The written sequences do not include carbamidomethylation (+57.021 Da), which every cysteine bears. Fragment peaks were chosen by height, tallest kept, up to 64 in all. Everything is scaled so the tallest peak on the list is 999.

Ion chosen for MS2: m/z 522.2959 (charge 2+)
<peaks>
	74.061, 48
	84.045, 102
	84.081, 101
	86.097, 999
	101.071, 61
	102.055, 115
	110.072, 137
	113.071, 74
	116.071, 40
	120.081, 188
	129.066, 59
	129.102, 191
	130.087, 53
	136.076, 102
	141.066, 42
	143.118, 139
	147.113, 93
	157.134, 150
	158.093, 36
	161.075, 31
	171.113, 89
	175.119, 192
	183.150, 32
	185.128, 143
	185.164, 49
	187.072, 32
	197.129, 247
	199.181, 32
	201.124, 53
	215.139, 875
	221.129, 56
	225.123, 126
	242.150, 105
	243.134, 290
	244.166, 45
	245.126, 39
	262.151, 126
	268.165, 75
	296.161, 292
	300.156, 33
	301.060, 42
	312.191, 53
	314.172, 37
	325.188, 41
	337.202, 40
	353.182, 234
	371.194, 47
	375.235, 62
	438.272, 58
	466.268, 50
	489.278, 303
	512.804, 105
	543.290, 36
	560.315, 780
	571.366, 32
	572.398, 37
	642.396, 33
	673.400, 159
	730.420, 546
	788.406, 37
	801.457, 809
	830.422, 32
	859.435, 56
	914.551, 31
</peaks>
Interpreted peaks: y_1 = 175.119 | y_2 = 262.151 | y_3 = 375.235 | y_4 = 489.278 | y_5 = 560.315 | y_6 = 673.400 | y_6²⁺ = 337.202 | y_7 = 730.420 | y_8 = 801.457 | b_2 = 243.134 | b_3 = 314.172 | b_4 = 371.194 | y_1-NH3 = 158.093 | y_2-NH3 = 245.126 | y_5-NH3 = 543.290 | b_2-H2O = 225.123 | b_3-H2O = 296.161 | b_4-H2O = 353.182 | b_5-H2O = 466.268 | a_1 = 102.055 | a_2 = 215.139 | internal AG-CO = 101.071 | internal AG = 129.066 | internal GL-CO = 143.118 | internal LA-CO = 157.134 | internal GL = 171.113 | internal LA = 185.128 | internal LS = 201.124 | internal LAG = 242.150 | immonium E-H2O = 84.045 | immonium L/I = 86.097
Possible sequences:
#1 ELAGLANLSR 99%
Mods: none
Molecular formula: C44H78N14O15
Bond coverage: 8 of 9
Order not fixed by the main ion series: E1-L2

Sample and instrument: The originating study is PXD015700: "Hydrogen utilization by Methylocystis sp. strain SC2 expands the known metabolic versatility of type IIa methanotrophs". The sample is from Methylocystis hydrogenophila. The study tests whether the type IIa methanotroph Methylocystis sp. strain SC2 can use hydrogen together with methane to raise biomass and protein yield. Cultures were grown at different CH4/O2 ratios with or without added H2, and their proteomes were compared by label-free proteomics. Recorded for this sample: strain: SC2; material: cells. Proteins were cut into peptides with trypsin. Instrument for these spectra: Q Exactive.